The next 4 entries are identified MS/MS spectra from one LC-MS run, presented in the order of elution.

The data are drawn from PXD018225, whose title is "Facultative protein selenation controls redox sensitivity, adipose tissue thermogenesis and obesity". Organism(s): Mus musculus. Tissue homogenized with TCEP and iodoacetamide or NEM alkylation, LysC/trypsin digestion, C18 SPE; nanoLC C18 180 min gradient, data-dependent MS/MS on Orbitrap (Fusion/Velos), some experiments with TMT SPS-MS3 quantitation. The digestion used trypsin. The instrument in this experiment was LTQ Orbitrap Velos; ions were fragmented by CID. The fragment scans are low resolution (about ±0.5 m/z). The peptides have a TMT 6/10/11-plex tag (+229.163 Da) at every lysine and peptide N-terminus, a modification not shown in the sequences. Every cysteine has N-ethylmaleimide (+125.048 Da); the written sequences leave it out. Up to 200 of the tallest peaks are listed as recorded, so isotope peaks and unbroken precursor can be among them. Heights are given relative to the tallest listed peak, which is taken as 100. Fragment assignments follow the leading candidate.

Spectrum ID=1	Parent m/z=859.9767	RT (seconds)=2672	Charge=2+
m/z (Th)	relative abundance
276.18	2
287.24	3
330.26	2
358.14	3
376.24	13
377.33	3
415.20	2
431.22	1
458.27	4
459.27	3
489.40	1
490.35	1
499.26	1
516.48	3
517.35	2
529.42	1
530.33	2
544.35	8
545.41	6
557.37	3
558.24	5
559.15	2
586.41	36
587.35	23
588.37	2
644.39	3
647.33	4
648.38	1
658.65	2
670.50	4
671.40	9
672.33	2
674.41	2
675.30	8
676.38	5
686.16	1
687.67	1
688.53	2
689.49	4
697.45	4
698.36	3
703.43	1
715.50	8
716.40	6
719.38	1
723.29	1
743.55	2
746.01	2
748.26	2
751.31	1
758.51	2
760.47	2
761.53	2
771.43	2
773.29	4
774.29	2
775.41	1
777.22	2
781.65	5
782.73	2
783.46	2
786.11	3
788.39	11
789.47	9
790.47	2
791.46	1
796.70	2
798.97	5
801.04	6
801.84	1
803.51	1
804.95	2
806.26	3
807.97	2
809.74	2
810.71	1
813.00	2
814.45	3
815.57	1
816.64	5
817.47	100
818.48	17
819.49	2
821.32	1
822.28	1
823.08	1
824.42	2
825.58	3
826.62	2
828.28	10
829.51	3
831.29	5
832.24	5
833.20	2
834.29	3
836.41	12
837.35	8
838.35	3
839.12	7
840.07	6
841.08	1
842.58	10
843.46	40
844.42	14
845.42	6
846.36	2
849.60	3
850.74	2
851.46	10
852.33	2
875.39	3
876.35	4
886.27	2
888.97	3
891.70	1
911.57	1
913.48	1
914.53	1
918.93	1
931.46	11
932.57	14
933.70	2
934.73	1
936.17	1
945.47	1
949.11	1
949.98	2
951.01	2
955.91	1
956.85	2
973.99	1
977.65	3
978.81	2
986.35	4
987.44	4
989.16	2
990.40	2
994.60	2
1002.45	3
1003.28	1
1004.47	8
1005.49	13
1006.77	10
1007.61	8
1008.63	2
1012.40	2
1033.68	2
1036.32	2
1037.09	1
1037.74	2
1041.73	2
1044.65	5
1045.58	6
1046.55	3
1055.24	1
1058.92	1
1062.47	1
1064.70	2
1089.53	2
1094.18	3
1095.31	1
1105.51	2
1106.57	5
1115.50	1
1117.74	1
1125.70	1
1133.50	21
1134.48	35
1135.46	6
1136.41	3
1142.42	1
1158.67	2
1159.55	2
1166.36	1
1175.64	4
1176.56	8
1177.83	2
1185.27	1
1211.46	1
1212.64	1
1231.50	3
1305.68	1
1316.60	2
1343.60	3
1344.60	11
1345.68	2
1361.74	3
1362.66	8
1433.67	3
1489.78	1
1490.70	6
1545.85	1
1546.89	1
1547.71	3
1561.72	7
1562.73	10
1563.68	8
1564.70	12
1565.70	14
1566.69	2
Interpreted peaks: y1+ +K at 376.24 | y3+ +PL at 586.41 | y4+ +E at 715.50 | y5+ +E at 844.42 | y6+ +S at 931.46 | y7+ +L at 1044.65 | y8+ +M at 1175.64 | y10+ +GE at 1361.74 | b1+ +G at 287.24 | b4+ +AGE at 544.35 | b5+ +M at 675.30 | b6+ +L at 788.39 | b7+ +S at 875.39 | b8+ +E at 1004.47 | b9+ +E at 1133.50 | b11+ +PL at 1343.60 | y4-H2O+ at 697.45 | y10-NH3+ at 1344.60 | a5+ at 647.33 | y1+ 13C at 377.33 | y5+ 13C at 845.42 | y10-NH3+ 13C at 1345.68
Plausible peptides:
1. GAGEMLSEEPLK 99%
Mass error: +3.6 ppm

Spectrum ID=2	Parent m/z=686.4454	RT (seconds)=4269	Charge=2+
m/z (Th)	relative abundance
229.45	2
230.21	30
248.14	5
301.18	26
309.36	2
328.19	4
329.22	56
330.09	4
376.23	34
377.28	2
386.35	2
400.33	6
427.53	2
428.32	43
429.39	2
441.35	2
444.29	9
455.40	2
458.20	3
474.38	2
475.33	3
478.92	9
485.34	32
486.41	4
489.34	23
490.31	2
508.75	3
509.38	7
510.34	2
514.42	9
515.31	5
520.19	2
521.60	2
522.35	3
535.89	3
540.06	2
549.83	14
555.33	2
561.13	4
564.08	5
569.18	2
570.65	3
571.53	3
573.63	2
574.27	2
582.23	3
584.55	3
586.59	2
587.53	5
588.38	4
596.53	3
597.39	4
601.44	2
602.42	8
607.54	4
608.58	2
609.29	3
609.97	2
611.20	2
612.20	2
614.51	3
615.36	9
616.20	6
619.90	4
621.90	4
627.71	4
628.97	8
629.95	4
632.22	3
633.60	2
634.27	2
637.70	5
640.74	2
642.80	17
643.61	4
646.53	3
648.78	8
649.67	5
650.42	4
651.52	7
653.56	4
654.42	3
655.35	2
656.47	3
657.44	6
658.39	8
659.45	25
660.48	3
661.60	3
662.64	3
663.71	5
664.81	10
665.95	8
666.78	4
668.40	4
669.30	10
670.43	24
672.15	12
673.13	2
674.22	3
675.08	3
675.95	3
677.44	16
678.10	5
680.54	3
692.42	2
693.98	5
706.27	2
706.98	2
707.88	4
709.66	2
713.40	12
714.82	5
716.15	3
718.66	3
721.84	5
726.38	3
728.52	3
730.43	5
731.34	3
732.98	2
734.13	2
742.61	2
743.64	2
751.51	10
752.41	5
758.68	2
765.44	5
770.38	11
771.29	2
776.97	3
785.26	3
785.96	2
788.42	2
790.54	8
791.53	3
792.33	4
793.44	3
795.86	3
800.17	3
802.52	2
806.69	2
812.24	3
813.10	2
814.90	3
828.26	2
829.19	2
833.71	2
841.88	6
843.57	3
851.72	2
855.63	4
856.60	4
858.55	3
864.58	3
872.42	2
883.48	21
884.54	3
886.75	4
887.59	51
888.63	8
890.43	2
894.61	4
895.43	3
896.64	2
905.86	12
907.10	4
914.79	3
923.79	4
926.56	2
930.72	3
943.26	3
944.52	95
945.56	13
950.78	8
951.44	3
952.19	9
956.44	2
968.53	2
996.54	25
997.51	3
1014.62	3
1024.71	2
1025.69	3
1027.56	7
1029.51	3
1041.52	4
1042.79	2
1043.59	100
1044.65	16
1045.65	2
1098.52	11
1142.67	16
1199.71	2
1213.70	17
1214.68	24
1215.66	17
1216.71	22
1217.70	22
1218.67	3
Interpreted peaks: y1+ +K at 376.23 | y2+ +L at 489.34 | y3+ +L at 602.42 | y4+ +G at 659.45 | y5+ +M at 790.54 | y6+ +P at 887.59 | y6++ at 444.29 | y7+ +G at 944.52 | y8+ +V at 1043.59 | b1+ +V at 329.22 | b2+ +V at 428.32 | b3+ +G at 485.34 | b5+ +PM at 713.40 | b6+ +G at 770.38 | b7+ +L at 883.48 | b8+ +L at 996.54 | a1+ at 301.18 | a2+ at 400.33 | precursor-H2O++ at 677.44 | y1+ 13C at 377.28 | b2+ 13C at 429.39 | b3+ 13C at 486.41 | y2+ 13C at 490.31 | y4+ 13C at 660.48 | b6+ 13C at 771.29 | y5+ 13C at 791.53 | b7+ 13C at 884.54 | y6+ 13C at 888.63 | y7+ 13C at 945.56 | b8+ 13C at 997.51 | y8+ 13C at 1044.65
Plausible peptides:
1. VVGPMGLLK 99%
Mass error: +2.7 ppm

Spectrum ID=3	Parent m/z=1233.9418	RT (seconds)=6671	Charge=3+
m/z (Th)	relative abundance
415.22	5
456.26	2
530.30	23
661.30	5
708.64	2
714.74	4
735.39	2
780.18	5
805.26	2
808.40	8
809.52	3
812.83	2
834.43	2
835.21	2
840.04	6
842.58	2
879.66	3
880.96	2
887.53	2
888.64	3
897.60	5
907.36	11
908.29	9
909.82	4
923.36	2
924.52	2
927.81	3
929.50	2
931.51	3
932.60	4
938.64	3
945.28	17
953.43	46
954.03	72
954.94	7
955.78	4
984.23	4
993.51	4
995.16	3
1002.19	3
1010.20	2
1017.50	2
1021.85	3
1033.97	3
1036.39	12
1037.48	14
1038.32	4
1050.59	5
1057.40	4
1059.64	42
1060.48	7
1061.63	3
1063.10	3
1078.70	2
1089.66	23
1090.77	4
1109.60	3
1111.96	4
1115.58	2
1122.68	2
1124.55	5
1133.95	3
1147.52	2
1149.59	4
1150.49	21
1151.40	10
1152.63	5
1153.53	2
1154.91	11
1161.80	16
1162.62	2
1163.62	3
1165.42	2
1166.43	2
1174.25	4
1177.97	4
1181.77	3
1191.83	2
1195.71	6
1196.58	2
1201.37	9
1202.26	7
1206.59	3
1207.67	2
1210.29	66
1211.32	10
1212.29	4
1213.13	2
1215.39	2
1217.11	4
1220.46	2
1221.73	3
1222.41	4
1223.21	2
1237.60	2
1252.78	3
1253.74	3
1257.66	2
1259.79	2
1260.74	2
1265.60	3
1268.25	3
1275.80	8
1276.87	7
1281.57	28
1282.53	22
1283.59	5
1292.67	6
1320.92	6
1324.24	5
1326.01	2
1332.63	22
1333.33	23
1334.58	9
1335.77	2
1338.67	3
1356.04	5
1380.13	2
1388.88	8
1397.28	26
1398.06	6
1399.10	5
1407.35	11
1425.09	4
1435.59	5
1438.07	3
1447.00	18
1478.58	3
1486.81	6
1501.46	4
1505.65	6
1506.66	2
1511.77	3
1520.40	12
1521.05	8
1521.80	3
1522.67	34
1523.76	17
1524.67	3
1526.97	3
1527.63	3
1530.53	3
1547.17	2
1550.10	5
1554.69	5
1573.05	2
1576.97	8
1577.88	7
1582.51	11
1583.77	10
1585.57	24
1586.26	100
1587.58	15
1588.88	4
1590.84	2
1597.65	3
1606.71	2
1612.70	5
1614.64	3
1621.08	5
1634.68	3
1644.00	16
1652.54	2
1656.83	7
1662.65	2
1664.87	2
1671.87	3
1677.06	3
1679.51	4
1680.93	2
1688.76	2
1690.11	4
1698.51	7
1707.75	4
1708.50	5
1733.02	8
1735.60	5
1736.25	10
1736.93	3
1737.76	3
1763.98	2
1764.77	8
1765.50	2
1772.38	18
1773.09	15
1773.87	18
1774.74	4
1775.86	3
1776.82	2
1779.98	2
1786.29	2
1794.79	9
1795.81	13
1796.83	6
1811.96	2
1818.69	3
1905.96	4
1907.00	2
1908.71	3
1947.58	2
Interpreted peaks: y13+ at 1338.67 | y15+ +PS at 1522.67 | y18+ +NIR at 1905.96 | y18++ at 953.43 | y20++ +PD at 1059.64 | y22++ +GF at 1161.80 | y23++ +P at 1210.29 | y25++ +NM at 1332.63 | y26++ +E at 1397.28 | y27++ +V at 1447.00 | y28++ +F at 1520.40 | y29++ +M at 1586.26 | b3+ +GGA at 415.22 | b4+ +D at 530.30 | b5+ +M at 661.30 | b6+ +F at 808.40 | b7+ +V at 907.36 | b8+ +E at 1036.39 | b9+ +N at 1150.49 | b10+ +M at 1281.57 | b12+ +PG at 1435.59 | b13+ +F at 1582.51 | b15+ +PD at 1794.79 | b18++ +NIR at 1089.66 | b25++ at 1407.35 | y17-H2O+ at 1773.87 | y23-H2O++ at 1201.37 | b6+ 13C at 809.52 | b9+ 13C at 1151.40 | b10+ 13C at 1282.53 | y15+ 13C at 1523.76 | y17-H2O+ 13C at 1774.74 | b15+ 13C at 1795.81 | y18+ 13C at 1907.00
Plausible peptides:
1. GGADMFVENMPGFPDNIRPSSSGGYWVAAATIR 99%
Mass error: +6.0 ppm

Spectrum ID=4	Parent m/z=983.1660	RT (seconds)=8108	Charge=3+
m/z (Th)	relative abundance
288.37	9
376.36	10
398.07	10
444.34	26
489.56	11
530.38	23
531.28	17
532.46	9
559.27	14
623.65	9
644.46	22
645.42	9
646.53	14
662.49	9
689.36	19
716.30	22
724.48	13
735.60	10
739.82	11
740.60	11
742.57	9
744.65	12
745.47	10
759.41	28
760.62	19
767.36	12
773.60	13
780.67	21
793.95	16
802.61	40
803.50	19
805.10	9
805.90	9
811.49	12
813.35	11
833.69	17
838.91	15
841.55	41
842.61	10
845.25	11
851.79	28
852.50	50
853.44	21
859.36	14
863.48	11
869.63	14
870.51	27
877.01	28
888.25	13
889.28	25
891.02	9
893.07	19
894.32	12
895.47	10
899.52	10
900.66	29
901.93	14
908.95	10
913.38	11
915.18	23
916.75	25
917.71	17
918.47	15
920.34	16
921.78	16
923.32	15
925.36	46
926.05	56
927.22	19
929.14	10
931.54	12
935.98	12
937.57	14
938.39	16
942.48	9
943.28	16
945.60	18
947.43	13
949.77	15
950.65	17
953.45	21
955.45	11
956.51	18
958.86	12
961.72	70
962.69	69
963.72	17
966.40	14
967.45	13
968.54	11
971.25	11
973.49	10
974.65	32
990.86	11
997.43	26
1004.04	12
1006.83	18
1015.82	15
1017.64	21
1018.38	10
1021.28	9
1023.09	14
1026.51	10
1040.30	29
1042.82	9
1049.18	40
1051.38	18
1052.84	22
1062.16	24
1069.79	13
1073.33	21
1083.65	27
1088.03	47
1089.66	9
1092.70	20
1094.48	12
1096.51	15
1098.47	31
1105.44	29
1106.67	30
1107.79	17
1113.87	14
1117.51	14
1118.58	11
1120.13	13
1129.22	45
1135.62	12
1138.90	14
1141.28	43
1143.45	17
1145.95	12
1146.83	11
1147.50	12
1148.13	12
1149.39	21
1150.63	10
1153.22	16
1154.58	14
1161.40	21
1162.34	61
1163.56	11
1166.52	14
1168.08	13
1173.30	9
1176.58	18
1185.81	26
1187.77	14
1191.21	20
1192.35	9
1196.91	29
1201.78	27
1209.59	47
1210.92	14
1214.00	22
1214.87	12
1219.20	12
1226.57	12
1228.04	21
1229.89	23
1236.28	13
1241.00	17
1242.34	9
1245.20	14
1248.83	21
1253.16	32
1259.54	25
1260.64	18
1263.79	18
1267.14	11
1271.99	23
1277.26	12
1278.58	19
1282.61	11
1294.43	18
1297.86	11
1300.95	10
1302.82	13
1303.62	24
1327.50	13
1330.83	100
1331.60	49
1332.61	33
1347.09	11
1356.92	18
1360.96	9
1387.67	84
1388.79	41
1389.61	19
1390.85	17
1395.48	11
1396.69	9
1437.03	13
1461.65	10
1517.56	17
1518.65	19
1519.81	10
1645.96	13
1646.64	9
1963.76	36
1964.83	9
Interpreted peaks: y2+ +IR at 288.37 | y4+ +GV at 444.34 | y6+ +LS at 644.46 | y7+ +D at 759.41 | y10+ +LPE at 1098.47 | y12+ +GM(+15.99) at 1302.82 | y14++ +EQ at 780.67 | y15++ +E at 845.25 | b4+ at 689.36 | b5+ +L at 802.61 | b7+ +SC at 1117.51 | b12+ at 1645.96 | b14++ +GM(+15.99) at 925.36 | b22++ at 1330.83 | b23++ +I at 1387.67 | y6+ 13C at 645.42 | b5+ 13C at 803.50 | b7+ 13C at 1118.58
Plausible peptides:
1. QLFALSCAAEEQGM(+15.99)LPEDLSGVIR 90%
Mass error: +3.1 ppm